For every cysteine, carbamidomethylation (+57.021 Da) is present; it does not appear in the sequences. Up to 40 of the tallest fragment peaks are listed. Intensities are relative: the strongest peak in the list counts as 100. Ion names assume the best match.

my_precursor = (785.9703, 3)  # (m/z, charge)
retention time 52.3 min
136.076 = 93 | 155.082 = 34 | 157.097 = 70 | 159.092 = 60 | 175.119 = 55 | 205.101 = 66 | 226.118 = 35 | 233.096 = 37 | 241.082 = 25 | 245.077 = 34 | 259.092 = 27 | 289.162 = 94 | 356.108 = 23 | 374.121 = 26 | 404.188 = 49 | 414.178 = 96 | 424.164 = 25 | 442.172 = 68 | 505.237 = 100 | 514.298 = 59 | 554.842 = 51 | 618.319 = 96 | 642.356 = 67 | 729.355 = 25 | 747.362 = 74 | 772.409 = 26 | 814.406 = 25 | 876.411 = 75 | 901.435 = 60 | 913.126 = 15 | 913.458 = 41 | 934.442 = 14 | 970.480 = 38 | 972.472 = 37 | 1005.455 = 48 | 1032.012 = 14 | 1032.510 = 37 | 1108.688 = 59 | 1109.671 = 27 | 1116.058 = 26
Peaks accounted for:
136.076	imm(Y)
159.092	imm(W)
175.119	y1
241.082	internal EE-H2O
245.077	internal ED
259.092	internal EE
289.162	y2
356.108	internal EDE-H2O
374.121	internal EDE
404.188	y3
414.178	a4
424.164	b4-H2O
442.172	b4
505.237	y4
618.319	y5
729.355	y6-H2O
747.362	y6
876.411	y7
1005.455	y8
Likeliest peptide: [Gln->pyro-Glu]-QGSWEDEEEDYEEELTDNR
Probability correct: 99%
Modified residues: cyclisation to pyroglutamate on the N-terminus
Molecular formula: C97H134N24O45
Precursor error: -1.9 ppm
Explained intensity: 57%
Cleavages seen: 9 of 18
From protein: Voltage-dependent L-type calcium channel subunit beta-1 (CACNB1, Q02641)
Protein's organism: Homo sapiens
Precursor neutral mass: 2354.889 Da

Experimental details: The sample comes from Homo sapiens. Proteins were digested with trypsin. The technique used to fragment the peptides was HCD.